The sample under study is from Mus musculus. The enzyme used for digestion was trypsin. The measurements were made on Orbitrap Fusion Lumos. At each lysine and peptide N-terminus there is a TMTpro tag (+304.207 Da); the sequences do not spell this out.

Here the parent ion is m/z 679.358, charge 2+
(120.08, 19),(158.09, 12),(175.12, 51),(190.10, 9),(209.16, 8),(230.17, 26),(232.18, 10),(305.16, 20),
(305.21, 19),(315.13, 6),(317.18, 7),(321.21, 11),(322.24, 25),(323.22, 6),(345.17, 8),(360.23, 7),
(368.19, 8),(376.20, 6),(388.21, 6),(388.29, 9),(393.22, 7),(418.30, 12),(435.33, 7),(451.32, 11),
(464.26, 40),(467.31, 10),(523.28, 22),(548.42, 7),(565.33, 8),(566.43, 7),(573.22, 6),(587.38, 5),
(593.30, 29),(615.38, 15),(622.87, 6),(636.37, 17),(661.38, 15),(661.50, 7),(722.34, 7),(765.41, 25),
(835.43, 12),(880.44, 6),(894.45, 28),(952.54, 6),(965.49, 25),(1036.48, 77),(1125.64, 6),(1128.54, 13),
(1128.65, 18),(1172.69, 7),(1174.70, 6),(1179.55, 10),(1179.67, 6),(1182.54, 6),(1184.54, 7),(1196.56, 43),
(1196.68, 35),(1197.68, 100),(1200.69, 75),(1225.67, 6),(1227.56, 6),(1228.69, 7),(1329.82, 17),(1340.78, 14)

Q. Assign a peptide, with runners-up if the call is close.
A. W(diox)IEEAAFR
Reliability: 90%

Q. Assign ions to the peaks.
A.
* 175.12 = y1
* 464.26 = y4
* 593.30 = y5
* 894.45 = b4
* 765.41 = b3
* 965.49 = b5
* 523.28 = b1
* 305.16 = y2-NH3
* 120.08 = Imm-F
* 305.21 = tag ion
* 636.37 = b2
* 835.43 = y7
* 158.09 = y1-NH3
* 393.22 = y3
* 722.34 = y6
* 376.20 = y3-NH3